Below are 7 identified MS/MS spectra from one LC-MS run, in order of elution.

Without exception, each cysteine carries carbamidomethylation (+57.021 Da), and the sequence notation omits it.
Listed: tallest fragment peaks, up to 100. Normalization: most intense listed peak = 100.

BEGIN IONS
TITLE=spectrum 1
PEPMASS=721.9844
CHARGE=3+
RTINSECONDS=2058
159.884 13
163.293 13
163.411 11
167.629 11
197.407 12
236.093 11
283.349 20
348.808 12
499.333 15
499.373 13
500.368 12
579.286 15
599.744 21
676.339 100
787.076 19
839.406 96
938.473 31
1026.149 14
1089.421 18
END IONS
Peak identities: y6 676.339, y7 839.406, y8 938.473, b10 1089.421, y5 579.286
Candidates, best first:
1. NSQCHNYAGGHVYPGEAFR, probable
Theoretical neutral mass: 2162.9341 Da

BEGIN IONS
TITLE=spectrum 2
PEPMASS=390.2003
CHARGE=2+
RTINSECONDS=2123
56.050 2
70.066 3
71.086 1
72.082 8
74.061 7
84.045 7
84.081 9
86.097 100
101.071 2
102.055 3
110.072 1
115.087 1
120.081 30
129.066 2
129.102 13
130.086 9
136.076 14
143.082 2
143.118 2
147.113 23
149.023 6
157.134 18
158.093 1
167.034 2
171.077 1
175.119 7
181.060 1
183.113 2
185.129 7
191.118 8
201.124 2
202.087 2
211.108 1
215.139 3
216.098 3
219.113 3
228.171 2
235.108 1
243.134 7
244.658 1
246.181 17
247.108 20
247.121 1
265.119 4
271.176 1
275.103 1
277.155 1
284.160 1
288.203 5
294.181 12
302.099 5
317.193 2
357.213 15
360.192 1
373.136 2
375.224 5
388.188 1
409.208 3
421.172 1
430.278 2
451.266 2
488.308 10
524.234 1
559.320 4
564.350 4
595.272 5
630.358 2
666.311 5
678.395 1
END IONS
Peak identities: imm(L/I) 86.097, imm(F) 120.081, y1 147.113, a2 157.134, y1-H2O 129.102, y2 294.181, y1-NH3 130.086, imm(K-NH3) 84.081, b2 185.129, ADD internal 302.099, y5 595.272, y6 666.311, y3 409.208, AA internal 143.082, AADD internal 373.136, a3 228.171, AA-CO internal 115.087, y4 524.234, y2-NH3 277.155
Candidates, best first:
1. LAADDFK, secure
Theoretical neutral mass: 778.3861 Da

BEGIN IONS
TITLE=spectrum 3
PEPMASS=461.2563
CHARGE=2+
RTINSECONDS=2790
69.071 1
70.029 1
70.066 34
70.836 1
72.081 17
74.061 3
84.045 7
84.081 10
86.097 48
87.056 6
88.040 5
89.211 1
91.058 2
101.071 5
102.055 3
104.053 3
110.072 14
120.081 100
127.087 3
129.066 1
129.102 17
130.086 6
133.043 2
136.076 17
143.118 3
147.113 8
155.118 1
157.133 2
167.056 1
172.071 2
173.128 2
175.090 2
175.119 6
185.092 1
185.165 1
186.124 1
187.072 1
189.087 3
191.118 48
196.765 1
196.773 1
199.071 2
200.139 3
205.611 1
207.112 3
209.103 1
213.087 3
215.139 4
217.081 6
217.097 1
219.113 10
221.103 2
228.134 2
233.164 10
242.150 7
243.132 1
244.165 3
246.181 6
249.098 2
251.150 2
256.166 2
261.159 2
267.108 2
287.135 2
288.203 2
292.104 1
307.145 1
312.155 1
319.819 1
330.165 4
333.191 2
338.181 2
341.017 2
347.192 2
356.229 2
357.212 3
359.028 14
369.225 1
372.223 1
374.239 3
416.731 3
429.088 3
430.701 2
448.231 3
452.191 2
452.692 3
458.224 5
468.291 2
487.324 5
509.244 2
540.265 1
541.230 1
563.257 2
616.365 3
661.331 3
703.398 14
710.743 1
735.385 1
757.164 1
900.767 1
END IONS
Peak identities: imm(F) 120.081, imm(L/I) 86.097, a2 191.118, y1-H2O 129.102, imm(V) 72.081, y6 703.398, imm(K-NH3) 84.081, b2 219.113, y1 147.113, imm(E-H2O) 84.045, LQ internal 242.150, y2 246.181, SE internal 217.081, y1-NH3 130.086, imm(Q) 101.071, SELQ internal 458.224, y4 487.324, SEL internal 330.165, EL-CO internal 215.139, y3 374.239, y4^2 244.165, imm(E) 102.055, SE-CO internal 189.087, y3-NH3 357.212, QV-CO internal 200.139, y7-H2O^2 416.731, y5 616.365, y3-H2O 356.229, QV internal 228.134, SE-H2O internal 199.071, EL internal 243.132, SEL-H2O internal 312.155
Candidates, best first:
1. AFSELQVK, secure
Theoretical neutral mass: 920.4967 Da

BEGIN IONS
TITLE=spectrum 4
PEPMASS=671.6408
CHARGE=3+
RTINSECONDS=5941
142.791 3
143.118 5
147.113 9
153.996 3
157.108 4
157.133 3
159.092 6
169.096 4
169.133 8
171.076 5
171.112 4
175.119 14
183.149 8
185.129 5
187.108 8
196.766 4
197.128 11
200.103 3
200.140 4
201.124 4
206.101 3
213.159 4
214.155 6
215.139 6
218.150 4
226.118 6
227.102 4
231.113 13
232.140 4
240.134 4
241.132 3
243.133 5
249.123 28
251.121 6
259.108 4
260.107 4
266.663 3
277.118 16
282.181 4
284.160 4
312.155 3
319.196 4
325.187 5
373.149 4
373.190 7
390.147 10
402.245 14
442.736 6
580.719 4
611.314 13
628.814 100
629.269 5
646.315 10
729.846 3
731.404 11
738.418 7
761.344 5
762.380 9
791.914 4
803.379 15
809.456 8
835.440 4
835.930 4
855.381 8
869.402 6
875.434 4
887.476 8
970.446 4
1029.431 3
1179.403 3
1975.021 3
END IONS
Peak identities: y10^2 628.814, a2 249.123, b2 277.118, y13^2 803.379, y3 402.245, y1 175.119, PRELD internal 611.314, b3-H2O 390.147, y5 646.315, EL-CO internal 215.139, EL internal 243.133, y6 761.344, b2-H2O 259.108, y1-H2O 157.108, y12^2 729.846
Candidates, best first:
1. EFMFSDPRELDEDNIR, secure
Theoretical neutral mass: 2011.8946 Da

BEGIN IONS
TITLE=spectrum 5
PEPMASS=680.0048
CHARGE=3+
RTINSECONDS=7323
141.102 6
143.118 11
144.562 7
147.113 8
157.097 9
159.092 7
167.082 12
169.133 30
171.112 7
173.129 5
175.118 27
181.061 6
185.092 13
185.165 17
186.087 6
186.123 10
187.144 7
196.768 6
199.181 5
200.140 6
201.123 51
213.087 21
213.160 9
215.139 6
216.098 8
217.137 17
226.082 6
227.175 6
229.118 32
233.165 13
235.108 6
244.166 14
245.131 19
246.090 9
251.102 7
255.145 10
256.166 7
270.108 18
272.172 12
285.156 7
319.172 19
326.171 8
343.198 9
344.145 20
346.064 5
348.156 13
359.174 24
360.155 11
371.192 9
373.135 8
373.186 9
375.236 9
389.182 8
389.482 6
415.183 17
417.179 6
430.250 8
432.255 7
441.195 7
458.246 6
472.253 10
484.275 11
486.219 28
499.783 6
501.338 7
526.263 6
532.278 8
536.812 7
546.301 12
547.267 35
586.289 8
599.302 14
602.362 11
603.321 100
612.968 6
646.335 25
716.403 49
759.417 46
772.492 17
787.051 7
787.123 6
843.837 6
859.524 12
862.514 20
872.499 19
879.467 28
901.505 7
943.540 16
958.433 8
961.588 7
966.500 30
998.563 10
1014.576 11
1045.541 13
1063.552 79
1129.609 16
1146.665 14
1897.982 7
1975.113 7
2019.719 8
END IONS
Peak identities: y6 603.321, y10 1063.552, y7 716.403, y9 966.500, y8 879.467, y1 175.118, b3 359.174, b2 245.131, y3 319.172, GPD internal 270.108, a2 217.137, PSY internal 348.156, y10-H2O 1045.541, y5 546.301, PDF internal 360.155, a4 430.250, y6-NH3 586.289, y10^2 532.278, b9-NH3 958.433, LGN internal 285.156, y4 432.255, b4 458.246, GPDF internal 417.179
Candidates, best first:
1. LMNVGPDFTPSYLGNLGSR, secure
Theoretical neutral mass: 2036.9990 Da

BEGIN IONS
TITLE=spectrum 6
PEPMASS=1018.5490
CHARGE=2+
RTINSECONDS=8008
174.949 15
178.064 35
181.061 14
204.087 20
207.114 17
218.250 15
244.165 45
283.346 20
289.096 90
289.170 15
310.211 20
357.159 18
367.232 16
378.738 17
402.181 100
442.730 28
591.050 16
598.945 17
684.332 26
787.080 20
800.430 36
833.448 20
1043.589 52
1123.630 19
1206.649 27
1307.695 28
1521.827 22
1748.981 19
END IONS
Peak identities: b3 402.181, b2 289.096, y10 1043.589, y2 244.165, y12 1307.695, y11 1206.649, y14 1521.827, y8 833.448, PLV internal 310.211, PLVG internal 367.232
Candidates, best first:
1. CQLLTLTYPLVGNYGVPK, probable
Theoretical neutral mass: 2035.0812 Da

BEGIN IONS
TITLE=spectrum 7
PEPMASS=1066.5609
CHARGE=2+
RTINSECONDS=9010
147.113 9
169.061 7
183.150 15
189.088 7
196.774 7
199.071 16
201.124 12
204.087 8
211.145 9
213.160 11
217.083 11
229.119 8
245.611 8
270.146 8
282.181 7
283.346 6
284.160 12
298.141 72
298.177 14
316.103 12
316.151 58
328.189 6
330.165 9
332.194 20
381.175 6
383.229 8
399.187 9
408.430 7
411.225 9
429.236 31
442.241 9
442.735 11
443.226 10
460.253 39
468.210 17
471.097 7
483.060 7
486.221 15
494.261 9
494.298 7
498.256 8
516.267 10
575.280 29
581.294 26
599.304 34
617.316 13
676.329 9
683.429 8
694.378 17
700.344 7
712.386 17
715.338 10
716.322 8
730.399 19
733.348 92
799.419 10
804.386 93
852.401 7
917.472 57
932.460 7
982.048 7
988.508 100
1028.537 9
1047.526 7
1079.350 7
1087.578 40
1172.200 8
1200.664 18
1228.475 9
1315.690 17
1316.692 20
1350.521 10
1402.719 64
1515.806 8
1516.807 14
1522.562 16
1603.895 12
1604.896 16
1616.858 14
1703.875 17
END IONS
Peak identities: y10 988.508, y8 804.386, y7 733.348, b3-H2O 298.141, y14 1402.719, b3 316.151, y9 917.472, y11 1087.578, y4 460.253, b6-H2O 599.304, b4 429.236, y5 575.280, y3 332.194, y13 isotope 1316.692, b7 730.399, y12 1200.664, y13 1315.690, y17 1703.875, b7-H2O 712.386, b2-H2O 199.071, y16 1616.858, y15 isotope 1516.807, b6 617.316, TV internal 201.124, VL internal 213.160, b2 217.083, b5 516.267, y7-H2O 715.338, y4-NH3 443.226, b8-H2O 799.419, y6 676.329, y1 147.113, b4-H2O 411.225, y4-H2O 442.241, y7-NH3 716.322, y15 1515.806, DL internal 229.119, b5-H2O 498.256, a2 189.088, b9 932.460, DLV internal 328.189
Candidates, best first:
1. DTVLSTLSDLVALAGTDQGQK, secure
Theoretical neutral mass: 2131.1008 Da

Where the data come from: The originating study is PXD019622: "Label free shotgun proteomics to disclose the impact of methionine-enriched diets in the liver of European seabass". Sample: Dicentrarchus labrax. Sample details: material: liver; time: 85 days of feeding. Proteolytic enzyme: trypsin. Instrument: Q Exactive.